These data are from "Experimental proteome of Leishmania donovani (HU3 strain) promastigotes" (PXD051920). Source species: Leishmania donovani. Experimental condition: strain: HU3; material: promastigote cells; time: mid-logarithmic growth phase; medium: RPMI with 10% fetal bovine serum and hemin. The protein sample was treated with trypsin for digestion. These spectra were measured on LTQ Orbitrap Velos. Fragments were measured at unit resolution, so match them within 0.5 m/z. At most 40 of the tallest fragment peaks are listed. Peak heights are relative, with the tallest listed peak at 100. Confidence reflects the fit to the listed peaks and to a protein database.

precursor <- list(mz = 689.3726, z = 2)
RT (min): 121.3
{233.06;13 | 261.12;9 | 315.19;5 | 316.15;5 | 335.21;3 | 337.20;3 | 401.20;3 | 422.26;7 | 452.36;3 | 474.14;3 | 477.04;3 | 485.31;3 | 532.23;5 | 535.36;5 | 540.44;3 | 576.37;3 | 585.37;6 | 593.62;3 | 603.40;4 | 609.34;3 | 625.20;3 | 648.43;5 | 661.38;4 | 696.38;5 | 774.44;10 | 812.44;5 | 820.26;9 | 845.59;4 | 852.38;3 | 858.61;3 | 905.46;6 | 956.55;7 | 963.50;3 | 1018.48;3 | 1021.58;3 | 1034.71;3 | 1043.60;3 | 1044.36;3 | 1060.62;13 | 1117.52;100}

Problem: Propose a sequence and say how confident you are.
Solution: FIPDEQLLSSTK
Probability: 0.99

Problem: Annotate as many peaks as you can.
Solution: 1117.52: y10, 233.06: a2, 261.12: b2, 956.55: b8, 422.26: y4, 905.46: y8, 648.43: y6, 535.36: y5, 1043.60: b9, 335.21: y3

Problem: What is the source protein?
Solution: Uncharacterized protein (LdCL_320008500, A0A3Q8ICW8), residues 71 to 82; the same sequence is also encoded elsewhere (other genes: 4).

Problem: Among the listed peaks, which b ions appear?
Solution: b2, b8 and b9.